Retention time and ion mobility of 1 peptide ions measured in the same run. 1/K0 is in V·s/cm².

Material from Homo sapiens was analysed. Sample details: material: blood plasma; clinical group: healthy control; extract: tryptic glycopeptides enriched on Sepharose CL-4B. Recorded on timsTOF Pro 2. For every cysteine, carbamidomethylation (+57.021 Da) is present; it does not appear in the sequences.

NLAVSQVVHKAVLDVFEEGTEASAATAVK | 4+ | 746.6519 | 14.0 min | 1.058